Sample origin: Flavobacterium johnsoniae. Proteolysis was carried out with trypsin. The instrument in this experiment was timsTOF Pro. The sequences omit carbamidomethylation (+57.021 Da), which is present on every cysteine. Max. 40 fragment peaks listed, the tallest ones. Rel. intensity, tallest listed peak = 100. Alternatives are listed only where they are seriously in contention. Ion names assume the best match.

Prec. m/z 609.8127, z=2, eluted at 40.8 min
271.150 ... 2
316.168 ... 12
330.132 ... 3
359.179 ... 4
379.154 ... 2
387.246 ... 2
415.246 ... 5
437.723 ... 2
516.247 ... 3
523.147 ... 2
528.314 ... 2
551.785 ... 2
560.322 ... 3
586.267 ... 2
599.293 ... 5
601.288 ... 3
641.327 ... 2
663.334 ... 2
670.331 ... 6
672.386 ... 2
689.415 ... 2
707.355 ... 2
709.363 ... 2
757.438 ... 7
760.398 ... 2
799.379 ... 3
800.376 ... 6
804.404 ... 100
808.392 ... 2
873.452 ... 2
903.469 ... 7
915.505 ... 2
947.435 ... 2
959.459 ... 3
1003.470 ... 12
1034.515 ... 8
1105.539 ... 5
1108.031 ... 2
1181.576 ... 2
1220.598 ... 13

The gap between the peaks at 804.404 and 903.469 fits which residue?
The gap equals 99.065 and corresponds to valine (V), which has a residue mass of 99.068.

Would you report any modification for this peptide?
None to report.

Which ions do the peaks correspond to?
316.17: b3, 707.36: y6, 804.40: y7, 903.47: y8, 1034.52: y9, 1105.54: y10

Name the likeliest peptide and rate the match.
1. IAMVPFNVGDR (confidence 0.90)
Likely also present: ITGFEAGYGFR (2+), giving 599.29: y5, 670.33: y6, 799.38: y7, 1003.47: y9